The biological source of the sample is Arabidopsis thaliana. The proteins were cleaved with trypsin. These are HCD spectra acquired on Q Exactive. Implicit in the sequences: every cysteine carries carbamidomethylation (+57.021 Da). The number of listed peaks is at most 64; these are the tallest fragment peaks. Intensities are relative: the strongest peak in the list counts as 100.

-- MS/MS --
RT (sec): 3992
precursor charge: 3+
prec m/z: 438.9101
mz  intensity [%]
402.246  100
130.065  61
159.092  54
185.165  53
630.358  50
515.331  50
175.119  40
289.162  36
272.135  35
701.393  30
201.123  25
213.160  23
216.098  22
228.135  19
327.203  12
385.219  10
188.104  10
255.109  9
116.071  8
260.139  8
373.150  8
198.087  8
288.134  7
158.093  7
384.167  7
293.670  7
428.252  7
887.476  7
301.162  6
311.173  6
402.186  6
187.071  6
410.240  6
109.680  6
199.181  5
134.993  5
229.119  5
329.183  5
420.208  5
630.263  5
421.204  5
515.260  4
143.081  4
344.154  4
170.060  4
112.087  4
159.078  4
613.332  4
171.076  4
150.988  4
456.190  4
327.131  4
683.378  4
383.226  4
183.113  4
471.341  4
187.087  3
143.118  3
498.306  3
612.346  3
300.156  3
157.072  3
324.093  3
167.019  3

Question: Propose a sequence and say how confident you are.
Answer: VINTWADIINR
ID confidence: 0.99
Other possibilities: nothing close

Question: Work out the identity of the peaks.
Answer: 112.087 = immonium R-NH3, 158.093 = y(1)-NH3, 159.078 = internal-AD-CO, 159.092 = immonium W, 175.119 = y(1), 185.165 = a(2), 187.071 = internal-AD, 188.104 = internal-NT-CO, 198.087 = internal-NT-H2O, 201.123 = internal-DI-CO, 213.160 = b(2), 216.098 = internal-NT, 228.135 = internal-IN, 229.119 = internal-DI, 260.139 = internal-TW-CO, 272.135 = y(2)-NH3, 288.134 = internal-TW, 289.162 = y(2), 300.156 = internal-ADI, 311.173 = internal-INT-H2O, 327.203 = b(3), 329.183 = internal-INT, 373.150 = internal-WAD, 385.219 = y(3)-NH3, 402.246 = y(3), 410.240 = b(4)-H2O, 428.252 = b(4), 498.306 = y(4)-NH3, 515.260 = internal-INTW, 515.331 = y(4), 612.346 = y(5)-H2O, 613.332 = y(5)-NH3, 630.358 = y(5), 683.378 = y(6)-H2O, 701.393 = y(6), 887.476 = y(7)

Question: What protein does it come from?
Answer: Photosystem II protein D1 (psbA, P83755), residues 313 to 323.

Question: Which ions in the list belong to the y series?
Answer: y1, y2, y3, y4, y5, y6 and y7.